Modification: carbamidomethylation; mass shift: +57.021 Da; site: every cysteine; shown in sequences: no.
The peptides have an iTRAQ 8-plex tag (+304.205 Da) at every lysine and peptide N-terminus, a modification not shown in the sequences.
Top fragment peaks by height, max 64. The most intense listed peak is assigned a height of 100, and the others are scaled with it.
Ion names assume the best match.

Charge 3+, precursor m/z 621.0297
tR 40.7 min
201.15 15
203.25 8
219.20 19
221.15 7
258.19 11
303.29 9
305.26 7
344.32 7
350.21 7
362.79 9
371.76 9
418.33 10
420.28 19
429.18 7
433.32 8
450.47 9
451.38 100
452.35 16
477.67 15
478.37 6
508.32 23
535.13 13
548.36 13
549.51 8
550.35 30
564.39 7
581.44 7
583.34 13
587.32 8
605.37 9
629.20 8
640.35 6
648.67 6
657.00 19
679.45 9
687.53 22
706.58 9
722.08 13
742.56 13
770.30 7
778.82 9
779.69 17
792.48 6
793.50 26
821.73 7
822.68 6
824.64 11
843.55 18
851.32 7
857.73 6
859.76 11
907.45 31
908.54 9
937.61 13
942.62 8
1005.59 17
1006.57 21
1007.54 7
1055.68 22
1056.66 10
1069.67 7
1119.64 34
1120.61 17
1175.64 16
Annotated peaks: y1 +K = 451.38 | y2 +G = 508.32 | y3 +P = 605.37 | y3++ = 303.29 | y4 +H = 742.56 | y4++ = 371.76 | y7 +DVL = 1069.67 | b3 +QM(ox)V = 679.45 | b4 +I = 792.48 | b5 +D = 907.45 | b6 +V = 1006.57 | b7 +L = 1119.64 | b8++ +H = 629.20 | y3-H2O = 587.32 | y6-NH3 = 937.61 | y1 M+1 = 452.35 | b5 M+1 = 908.54 | b6 M+1 = 1007.54 | b7 M+1 = 1120.61
Peptide matches:
  QM(ox)VIDVLHPGK - 99%
Modifications: oxidation on M2
Cleavages seen: 8 of 10
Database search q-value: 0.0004
Measured neutral mass: 1860.067 Da

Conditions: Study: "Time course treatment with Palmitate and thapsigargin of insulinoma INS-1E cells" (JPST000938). Organism: Rattus rattus. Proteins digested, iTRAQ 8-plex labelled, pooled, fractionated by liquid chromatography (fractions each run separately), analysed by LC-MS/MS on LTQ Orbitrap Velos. The sample: material: INS-1E insulinoma cells; strain: INS-1E. The digestion used trypsin. Fragmentation by CID; spectra measured on LTQ Orbitrap Velos. Fragment m/z values are accurate only to about 0.5.